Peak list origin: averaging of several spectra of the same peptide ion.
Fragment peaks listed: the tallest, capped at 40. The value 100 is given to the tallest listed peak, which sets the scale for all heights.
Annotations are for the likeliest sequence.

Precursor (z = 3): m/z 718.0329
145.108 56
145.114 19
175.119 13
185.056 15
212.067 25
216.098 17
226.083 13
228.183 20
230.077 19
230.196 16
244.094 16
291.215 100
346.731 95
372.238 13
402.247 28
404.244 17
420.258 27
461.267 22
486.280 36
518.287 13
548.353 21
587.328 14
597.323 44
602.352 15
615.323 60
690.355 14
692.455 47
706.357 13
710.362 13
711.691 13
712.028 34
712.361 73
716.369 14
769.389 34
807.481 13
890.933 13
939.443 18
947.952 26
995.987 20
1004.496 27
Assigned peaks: 291.215 = y1 | 420.258 = y2 | 692.455 = y3 | 346.731 = y3 2+ | 807.481 = y4 | 404.244 = y4 2+ | 461.267 = y5 2+ | 518.287 = y6 2+ | 597.323 = y8 2+ | 690.355 = y10 2+ | 769.389 = y12 2+ | 890.933 = y14 2+ | 947.952 = y15 2+ | 372.238 = b2 | 486.280 = b3 | 615.323 = b4 | 716.369 = b5 | 402.247 = y2-H2O | 939.443 = y15-NH3 2+ | 230.196 = a1 | 587.328 = a4 | 712.028 = precursor-H2O 3+ | 712.361 = precursor-NH3 3+ | 216.098 = int TN | 226.083 = int NE-H2O | 230.077 = int ND | 244.094 = int NE | 145.108 = whole tag
Likeliest peptide: (+144.10)-INNETGGEGTNNDK(+144.10)EK(+144.10), very high
Molecular formula: C79[13C]9H146N25[15N]3O34; Calculated monoisotopic mass: 2151.0769 Da; Intensity explained: 81%; Source protein: MATH and LRR domain-containing protein PFE0570w (PFE0570w, Q8I3Z1); Position in protein: 8186-8201; Organism: Plasmodium falciparum

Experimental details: The sample is from Plasmodium falciparum. The peptide ions were fragmented by HCD.